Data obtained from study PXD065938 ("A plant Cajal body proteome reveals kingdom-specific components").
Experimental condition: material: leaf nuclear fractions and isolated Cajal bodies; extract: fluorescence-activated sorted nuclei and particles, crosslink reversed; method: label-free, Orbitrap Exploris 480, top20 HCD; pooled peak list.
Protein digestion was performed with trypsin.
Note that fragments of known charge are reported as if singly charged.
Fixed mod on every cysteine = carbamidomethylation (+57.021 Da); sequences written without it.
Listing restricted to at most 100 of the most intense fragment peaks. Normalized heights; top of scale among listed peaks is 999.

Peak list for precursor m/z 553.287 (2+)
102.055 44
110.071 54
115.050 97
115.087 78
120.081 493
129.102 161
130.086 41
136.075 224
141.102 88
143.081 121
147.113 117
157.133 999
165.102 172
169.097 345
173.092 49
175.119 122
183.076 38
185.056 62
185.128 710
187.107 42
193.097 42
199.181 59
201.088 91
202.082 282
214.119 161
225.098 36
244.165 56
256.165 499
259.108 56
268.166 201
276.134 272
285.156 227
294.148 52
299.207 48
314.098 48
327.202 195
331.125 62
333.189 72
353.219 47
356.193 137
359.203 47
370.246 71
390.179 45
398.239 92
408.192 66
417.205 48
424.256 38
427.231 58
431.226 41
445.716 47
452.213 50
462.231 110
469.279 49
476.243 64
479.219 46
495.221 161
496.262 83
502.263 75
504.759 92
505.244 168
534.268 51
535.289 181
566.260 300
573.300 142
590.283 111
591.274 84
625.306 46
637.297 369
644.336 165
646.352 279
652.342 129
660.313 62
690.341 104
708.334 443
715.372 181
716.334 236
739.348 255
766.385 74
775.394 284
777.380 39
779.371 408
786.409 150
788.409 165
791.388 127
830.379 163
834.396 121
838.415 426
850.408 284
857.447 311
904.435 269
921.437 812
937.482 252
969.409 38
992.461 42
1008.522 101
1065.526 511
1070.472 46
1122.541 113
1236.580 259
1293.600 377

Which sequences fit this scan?
1) AIAAAAAASNM[Oxidation]K [almost certain]

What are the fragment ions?
y1 (147.11) | y2 (294.15) | y3 (408.19) | y4 (495.22) | y5 (566.26) | y6 (637.30) | y7 (708.33) | y8 (779.37) | y9 (850.41) | y10 (921.44) | b2 (185.13) | b3 (256.17) | b4 (327.20) | b5 (398.24) | b6 (469.28) | y1-H2O (129.10) | y1-NH3 (130.09) | y3-H2O (390.18) | y4-CH4SO (431.23) | y5-CH4SO (502.26) | y6-CH4SO (573.30) | y7-CH4SO (644.34) | y8-CH4SO (715.37) | y9-CH4SO (786.41) | y10-CH4SO (857.45) | a2 (157.13) | a4 (299.21) | a5 (370.25) | int. AAA (214.12) | int. AAAA (285.16)

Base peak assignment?
The peak at m/z 157.133 belongs to a2, i.e. the first 2 residues (AI), charge 1+, minus CO.